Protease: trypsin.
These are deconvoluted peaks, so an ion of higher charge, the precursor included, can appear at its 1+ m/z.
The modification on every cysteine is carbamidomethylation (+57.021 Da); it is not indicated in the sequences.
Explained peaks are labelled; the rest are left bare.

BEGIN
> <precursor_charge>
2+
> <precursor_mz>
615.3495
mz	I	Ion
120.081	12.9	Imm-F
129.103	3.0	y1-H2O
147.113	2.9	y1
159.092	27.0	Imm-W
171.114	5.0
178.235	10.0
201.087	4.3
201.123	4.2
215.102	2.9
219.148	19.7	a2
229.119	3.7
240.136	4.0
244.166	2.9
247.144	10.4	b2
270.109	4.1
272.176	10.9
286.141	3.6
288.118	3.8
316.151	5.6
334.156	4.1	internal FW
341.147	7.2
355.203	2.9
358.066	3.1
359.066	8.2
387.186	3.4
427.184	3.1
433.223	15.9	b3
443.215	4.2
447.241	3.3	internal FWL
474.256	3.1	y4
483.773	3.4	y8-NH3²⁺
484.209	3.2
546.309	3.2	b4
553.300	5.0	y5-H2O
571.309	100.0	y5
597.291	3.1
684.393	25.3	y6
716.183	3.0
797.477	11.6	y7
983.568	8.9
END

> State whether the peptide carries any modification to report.
None to report.

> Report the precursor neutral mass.
1228.684 Da, where the mass equals 2 times (m/z − 1.00728).

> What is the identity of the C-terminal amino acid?
K = lysine.

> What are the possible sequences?
VFWLIPPTEK (prob. 99%)

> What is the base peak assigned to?
The peak at m/z 571.309 is assigned to y5, which represents the last 5 residues (PPTEK), charge 1+.

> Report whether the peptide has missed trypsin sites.
Count: 0.

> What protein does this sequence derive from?
[histone H3]-dimethyl-L-lysine(36) demethylase (LOC118274635, A0A9R0DCL8, Spodoptera frugiperda), residues 233 to 242 (not unique: other genes encoding it, 2).